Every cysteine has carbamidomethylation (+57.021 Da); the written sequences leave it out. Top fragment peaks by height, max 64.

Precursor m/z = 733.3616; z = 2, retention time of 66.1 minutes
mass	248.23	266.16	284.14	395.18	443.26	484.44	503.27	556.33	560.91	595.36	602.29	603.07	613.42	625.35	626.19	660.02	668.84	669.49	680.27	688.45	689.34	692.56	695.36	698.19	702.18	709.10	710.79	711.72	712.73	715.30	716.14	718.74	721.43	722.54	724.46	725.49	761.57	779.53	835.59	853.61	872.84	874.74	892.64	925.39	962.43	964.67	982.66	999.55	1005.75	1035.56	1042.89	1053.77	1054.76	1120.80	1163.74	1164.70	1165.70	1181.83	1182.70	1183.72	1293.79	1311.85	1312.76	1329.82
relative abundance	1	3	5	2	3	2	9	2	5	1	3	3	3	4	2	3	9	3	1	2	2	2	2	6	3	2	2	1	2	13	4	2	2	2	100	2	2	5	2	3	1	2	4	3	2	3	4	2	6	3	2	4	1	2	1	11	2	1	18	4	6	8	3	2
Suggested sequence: ESEDLLR[+10.0083]EAEEK[+8.0142] (0.99)
Modified residues: a heavy SILAC label on R7 and a heavy SILAC label on K12
Molecular formula: C47[13C]12H98N10[15N]6O26
Monoisotopic mass: 1464.7063 Da
Intensity explained: 71%
Bonds covered: 10 of 11
Protein match: Ribonuclease J 2 (rnj2, Q99UJ7)
Location: 498-509
Neutral mass: 1464.709 Da
Order not shown by the fragments: S2-E3
Assigned peaks: 484.44 y4 | 613.42 y5 | 779.53 y6 | 892.64 y7 | 1005.75 y8 | 503.27 y8^2 | 1120.80 y9 | 560.91 y9^2 | 668.84 y11^2 | 853.61 b7 | 982.66 b8 | 1053.77 b9 | 1182.70 b10 | 1311.85 b11 | 761.57 y6-H2O | 660.02 y11-H2O^2 | 443.26 b4-H2O | 556.33 b5-H2O | 669.49 b6-H2O | 835.59 b7-H2O | 964.67 b8-H2O | 1035.56 b9-H2O | 1164.70 b10-H2O | 1293.79 b11-H2O | 724.46 prec-H2O^2 | 1054.76 b9+i | 1183.72 b10+i | 1312.76 b11+i

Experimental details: Derived from Staphylococcus aureus subsp. aureus str. Newman. Protease: trypsin. Fragmentation = CID. Low-resolution MS/MS; allow 0.5 m/z on fragment masses.